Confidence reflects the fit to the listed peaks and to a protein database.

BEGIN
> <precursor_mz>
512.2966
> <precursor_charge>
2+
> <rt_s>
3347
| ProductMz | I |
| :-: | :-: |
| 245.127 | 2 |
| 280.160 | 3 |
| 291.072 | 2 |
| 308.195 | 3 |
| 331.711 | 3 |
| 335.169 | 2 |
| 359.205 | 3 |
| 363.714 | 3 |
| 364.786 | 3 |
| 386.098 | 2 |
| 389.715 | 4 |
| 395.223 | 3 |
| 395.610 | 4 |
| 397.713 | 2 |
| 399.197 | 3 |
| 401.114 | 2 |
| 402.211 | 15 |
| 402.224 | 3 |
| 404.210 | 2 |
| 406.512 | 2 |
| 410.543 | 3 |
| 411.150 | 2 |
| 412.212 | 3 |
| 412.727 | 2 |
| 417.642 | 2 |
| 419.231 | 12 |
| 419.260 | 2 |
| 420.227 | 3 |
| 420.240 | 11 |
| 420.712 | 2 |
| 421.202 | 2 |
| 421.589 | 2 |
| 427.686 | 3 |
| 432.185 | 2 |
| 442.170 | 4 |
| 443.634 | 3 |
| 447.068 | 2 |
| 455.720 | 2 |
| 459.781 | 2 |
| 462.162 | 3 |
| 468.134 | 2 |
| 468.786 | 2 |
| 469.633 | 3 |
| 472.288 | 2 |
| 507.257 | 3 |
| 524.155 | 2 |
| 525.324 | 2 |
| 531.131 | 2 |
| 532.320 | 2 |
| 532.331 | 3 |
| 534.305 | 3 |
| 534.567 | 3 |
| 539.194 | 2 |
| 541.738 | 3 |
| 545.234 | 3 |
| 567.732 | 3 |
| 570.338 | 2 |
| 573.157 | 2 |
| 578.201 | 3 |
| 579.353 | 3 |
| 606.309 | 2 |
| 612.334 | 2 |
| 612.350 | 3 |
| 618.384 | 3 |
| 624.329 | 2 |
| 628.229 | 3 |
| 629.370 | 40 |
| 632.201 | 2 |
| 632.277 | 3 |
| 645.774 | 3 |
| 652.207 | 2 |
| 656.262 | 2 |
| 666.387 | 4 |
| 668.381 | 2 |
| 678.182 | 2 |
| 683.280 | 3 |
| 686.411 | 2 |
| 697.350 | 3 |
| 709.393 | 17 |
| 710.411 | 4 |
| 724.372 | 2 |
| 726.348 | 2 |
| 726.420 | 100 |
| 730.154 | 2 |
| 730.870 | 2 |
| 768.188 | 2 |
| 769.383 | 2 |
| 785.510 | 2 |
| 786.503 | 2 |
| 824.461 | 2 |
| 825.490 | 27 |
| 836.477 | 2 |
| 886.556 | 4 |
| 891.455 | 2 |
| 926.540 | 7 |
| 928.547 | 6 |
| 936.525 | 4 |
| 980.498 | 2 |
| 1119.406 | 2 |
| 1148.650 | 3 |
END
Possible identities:
1. PTVPPLPFR (confidence 0.99)
PTMs: none
Formula: C50H78N12O11
Calculated mass: 1022.5913 Da
Precursor mass error: -12.4 ppm
Intensity explained: 51%
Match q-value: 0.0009
Order not shown by the fragments: P7-R9
Annotated peaks: 245.127 (internal PF), 280.160 (b3-H2O), 308.195 (internal PPL), 363.714 (y6²⁺), 395.223 (b4), 402.211 (y3-NH3), 419.231 (y3), 532.320 (y4), 612.350 (y5-NH3), 629.370 (y5), 709.393 (y6-NH3), 726.420 (y6), 825.490 (y7), 926.540 (y8)

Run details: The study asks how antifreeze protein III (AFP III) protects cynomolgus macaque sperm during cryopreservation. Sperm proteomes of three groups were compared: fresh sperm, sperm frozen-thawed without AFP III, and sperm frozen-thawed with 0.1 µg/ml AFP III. enzyme=trypsin. The mass spectrometer used for acquisition was timsTOF Pro.